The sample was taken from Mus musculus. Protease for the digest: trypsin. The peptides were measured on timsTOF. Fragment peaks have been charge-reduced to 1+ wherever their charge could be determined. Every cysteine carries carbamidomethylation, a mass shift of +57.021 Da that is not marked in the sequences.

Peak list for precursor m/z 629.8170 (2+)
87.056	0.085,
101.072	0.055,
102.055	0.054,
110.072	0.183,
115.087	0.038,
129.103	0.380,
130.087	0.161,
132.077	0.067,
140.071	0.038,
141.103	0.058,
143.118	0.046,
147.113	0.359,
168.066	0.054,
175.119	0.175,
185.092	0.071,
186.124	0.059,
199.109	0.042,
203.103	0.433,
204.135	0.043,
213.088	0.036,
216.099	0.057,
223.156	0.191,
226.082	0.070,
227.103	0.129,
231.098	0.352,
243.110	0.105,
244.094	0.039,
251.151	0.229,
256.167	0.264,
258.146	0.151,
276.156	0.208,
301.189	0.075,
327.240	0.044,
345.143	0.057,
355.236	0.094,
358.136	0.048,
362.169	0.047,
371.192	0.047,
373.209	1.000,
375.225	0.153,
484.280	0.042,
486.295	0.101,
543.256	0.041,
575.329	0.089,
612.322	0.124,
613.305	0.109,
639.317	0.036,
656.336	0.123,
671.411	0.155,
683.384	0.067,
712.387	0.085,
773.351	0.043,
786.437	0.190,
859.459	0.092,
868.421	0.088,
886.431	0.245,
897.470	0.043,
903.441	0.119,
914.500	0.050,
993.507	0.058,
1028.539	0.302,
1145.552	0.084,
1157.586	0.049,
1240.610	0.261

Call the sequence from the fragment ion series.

With a charge of 2+, the precursor at m/z 629.8170 amounts to 1257.619 Da as a neutral molecule.

y ladder, starting at 19.018 for water plus a proton, read from the C-terminus:
y1 147.113: +128.095 = K
y2 276.156: +129.043 = E
y3 373.209: +97.053 = P
y4 486.295: +113.086 = L/I
y6 671.411: +185.116 = a gap that could be G + K
y7 786.437: +115.026 = D
y8 914.500: +128.063 = Q
y9 1028.539: +114.039 = N
y10 1157.586: +129.047 = E
Last y -> MH+ (whole peptide): 101.04 = T

Here is the b series, read from the N-terminus and starting from a proton (1.007):
b2 231.098: +230.091 = a gap that could be E + T, or M + V
b3 345.143: +114.045 = N
b? 773.351: +428.208 = a gap, not read here
b? 886.431: +113.080 = L/I
What remains between the final b ion and the whole peptide (MH+, less water)? 354.19 = a gap, not read here

The steps fix TENQD[185.116 Da]LPEK, where a mass stands for residues that they leave open. Any L could be I.

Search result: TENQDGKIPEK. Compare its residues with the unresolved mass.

GK weighs 185.116, for the gap of 185.116.
Calculated mass 1257.620 Da; observed 1257.619 Da.

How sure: very high
Interpreted peaks:
m/z 147.11: y1
m/z 276.16: y2
m/z 373.21: y3
m/z 486.30: y4
m/z 671.41: y6
m/z 786.44: y7
m/z 914.50: y8
m/z 1028.54: y9
m/z 1157.59: y10
m/z 231.10: b2
m/z 345.14: b3
m/z 773.35: b7
m/z 886.43: b8
m/z 129.10: y1-H2O
m/z 130.09: y1-NH3
m/z 258.15: y2-H2O
m/z 897.47: y8-NH3
m/z 213.09: b2-H2O
m/z 868.42: b8-H2O
m/z 203.10: a2
m/z 186.12: internal GK
m/z 199.11: internal PE-CO
m/z 216.10: internal EN-CO
m/z 226.08: internal EN-H2O
m/z 227.10: internal PE
m/z 243.11: internal NQ
m/z 244.09: internal EN
m/z 358.14: internal NQD
m/z 87.06: imm. N
m/z 101.07: imm. Q
m/z 102.06: imm. E